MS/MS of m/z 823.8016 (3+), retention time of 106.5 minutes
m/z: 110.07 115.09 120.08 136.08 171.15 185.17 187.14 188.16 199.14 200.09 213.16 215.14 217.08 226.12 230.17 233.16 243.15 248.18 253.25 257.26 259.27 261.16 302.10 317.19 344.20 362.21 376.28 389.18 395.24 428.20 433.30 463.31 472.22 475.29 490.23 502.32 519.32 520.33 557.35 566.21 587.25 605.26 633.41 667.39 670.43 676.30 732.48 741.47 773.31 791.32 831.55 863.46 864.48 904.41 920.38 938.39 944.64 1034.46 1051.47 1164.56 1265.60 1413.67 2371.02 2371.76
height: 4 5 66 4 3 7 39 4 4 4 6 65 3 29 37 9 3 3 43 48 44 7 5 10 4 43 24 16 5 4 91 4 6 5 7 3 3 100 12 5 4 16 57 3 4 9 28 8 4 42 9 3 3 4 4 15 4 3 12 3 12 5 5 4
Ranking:
  TLFLPQYTDADFILVVLSGK(+229.16) - possible
  TIFLPQYTDADFILVVLSGK(+229.16) - possible
Ion assignments, assuming the first: 120.08 imm. F | 136.08 imm. Y | 171.15 internal-VV-CO | 185.17 internal-LV-CO | 187.14 a2 | 199.14 internal-VV | 213.16 internal-LV | 215.14 b2 | 217.08 internal-TD | 226.12 internal-PQ | 230.17 whole tag | 233.16 internal-LF-CO | 261.16 internal-LF | 302.10 internal-DAD | 344.20 b3-H2O | 362.21 b3 | 376.28 y1 | 389.18 internal-PQY | 433.30 y2 | 475.29 b4 | 490.23 internal-PQYT | 502.32 y3-H2O | 520.33 y3 | 605.26 internal-PQYTD | 633.41 y4 | 676.30 internal-PQYTDA | 732.48 y5 | 831.55 y6 | 944.64 y7 | 1265.60 b11

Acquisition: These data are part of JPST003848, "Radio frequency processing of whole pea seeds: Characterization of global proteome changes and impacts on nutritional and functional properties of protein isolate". Sample organism: Lathyrus oleraceus subsp. oleraceus. The sample: material: seed protein isolate. The sample was digested using trypsin. What were the spectra measured on? Q Exactive.